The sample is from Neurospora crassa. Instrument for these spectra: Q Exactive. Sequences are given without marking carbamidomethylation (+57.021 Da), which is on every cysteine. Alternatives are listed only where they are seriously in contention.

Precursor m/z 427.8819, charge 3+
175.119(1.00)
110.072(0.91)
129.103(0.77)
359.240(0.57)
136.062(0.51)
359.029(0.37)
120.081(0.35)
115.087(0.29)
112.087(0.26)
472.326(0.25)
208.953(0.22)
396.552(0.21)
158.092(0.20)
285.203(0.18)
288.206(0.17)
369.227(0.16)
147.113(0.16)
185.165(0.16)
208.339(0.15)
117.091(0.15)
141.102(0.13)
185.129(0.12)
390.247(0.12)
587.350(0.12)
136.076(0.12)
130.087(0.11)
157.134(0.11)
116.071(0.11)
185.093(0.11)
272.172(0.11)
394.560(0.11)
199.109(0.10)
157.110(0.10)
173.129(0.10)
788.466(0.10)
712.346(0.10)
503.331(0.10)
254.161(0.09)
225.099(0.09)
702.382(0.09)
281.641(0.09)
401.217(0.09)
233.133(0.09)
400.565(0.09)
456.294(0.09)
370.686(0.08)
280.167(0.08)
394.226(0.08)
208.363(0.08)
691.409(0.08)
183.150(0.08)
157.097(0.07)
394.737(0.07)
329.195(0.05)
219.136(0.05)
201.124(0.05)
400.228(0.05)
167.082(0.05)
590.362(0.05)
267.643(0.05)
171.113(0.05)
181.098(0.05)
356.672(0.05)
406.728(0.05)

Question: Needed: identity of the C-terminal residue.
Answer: Arginine, symbol R.

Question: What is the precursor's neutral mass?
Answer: Subtract 1.00728 from the m/z and multiply the result by 3: 1280.624 Da.

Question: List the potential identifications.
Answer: RKS[+79.9663]QDDIAIR
P(correct): 99%

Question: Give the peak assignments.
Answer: 112.087 is immonium R-NH3; 157.110 is y1-H2O; 158.092 is y1-NH3; 175.119 is y1; 285.203 is b2; 288.206 is y2; 356.672 is b6-H3PO4++; 359.240 is y3; 472.326 is y4; 587.350 is y5; 702.382 is y6; 712.346 is b6-H3PO4

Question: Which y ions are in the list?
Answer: y1, y2, y3, y4, y5 and y6.

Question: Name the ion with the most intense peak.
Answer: Identity of m/z 175.119: y1 - the last residue (R), charge 1+.